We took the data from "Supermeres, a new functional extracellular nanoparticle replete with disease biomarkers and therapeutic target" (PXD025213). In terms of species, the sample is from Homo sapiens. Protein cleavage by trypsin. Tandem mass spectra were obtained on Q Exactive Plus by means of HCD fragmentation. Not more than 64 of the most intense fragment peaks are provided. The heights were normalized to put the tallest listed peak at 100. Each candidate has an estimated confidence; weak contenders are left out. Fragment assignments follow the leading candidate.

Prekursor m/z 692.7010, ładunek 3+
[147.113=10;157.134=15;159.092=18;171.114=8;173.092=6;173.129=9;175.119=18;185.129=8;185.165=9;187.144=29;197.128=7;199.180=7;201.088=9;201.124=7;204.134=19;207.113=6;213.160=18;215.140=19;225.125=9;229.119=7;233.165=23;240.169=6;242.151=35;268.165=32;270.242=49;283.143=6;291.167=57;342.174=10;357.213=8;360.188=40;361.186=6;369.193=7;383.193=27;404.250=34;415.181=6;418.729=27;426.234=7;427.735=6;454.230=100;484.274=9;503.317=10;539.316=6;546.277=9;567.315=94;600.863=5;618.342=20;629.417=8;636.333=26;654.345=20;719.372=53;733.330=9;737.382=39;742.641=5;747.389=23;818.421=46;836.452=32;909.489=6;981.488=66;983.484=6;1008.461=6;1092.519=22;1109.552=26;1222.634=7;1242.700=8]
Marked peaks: 147.11 (y1 +K) | 204.13 (y2 +G) | 291.17 (y3 +S) | 404.25 (y4 +L) | 503.32 (y5 +V) | 618.34 (y6 +D) | 747.39 (y7 +E) | 818.42 (y8 +A) | 981.49 (y9 +Y) | 1109.55 (y10 +Q) | 1222.63 (y11 +L) | 268.17 (b2 +(+26)-IQ) | 383.19 (b3 +D) | 454.23 (b4 +A) | 567.32 (b5 +L) | 654.35 (b6 +S) | 1092.52 (y10-17) | 546.28 (y10-18^2) | 636.33 (b6-18) | 737.38 (b7-18) | 836.45 (b8-18) | 240.17 (a2) | 426.23 (a4) | 539.32 (a5) | 157.13 (int. AL-28) | 173.09 (int. AE-28) | 173.13 (int. LS-28) | 185.13 (int. AL) | 185.17 (int. VL-28) | 201.09 (int. AE) | 201.12 (int. LS) | 213.16 (int. VL) | 242.15 (int. LQ) | 357.21 (int. VLSG) | 415.18 (int. AEDV)
Top candidate: (+26)-IQDALSTVLQYAEDVLSGK
Conf.: 85%
Close rivals: another sequence or form (confidence 15%)
Mods: an acetaldehyde adduct on the N-terminus | Calculated monoisotopic mass: 2075.0787 Da | Precursor error: +1.2 ppm | Matched intensity: 68% | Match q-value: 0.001 | Protein match: Eukaryotic translation initiation factor 3 subunit F (EIF3F, O00303) | Location: 279-297 | Protein's organism: Homo sapiens | Order taken from the database: I1-Q2, T7-V8